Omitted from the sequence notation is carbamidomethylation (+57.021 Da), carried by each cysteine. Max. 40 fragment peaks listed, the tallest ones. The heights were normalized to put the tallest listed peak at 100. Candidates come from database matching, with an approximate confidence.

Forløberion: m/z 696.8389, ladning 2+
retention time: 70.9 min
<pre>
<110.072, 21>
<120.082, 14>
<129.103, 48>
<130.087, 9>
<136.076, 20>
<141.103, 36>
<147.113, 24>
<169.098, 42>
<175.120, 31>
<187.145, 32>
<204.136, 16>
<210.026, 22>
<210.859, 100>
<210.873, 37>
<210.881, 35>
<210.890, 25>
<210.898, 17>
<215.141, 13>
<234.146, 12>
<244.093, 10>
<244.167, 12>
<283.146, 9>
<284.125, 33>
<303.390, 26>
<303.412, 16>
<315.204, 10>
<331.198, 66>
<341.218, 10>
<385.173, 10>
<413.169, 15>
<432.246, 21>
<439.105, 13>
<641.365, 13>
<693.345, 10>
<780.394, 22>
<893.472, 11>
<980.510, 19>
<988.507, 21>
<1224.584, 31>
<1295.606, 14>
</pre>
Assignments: 129.10: y1-H2O; 130.09: y1-NH3; 136.08: immonium Y; 141.10: a2; 147.11: y1; 169.10: b2; 234.15: y2; 284.13: b3; 331.20: y3; 385.17: a4; 413.17: b4; 432.25: y4; 780.39: y7; 893.47: y8; 980.51: y9; 1224.58: y11; 1295.61: y12
Hits:
1) PADESLNAYTPSK | confident, 99%
Mods: none
Calculated mass: 1391.6569 Da
Precursor error: +4.6 ppm
Bonds covered: 10 of 12
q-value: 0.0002
Neutral mass: 1391.663 Da
Residues the ladder does not order: N7-Y9

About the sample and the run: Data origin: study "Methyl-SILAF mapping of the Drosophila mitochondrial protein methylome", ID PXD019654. The origin of the sample is Drosophila melanogaster. Proteins were subjected to digestion with trypsin. Fragmentation by HCD.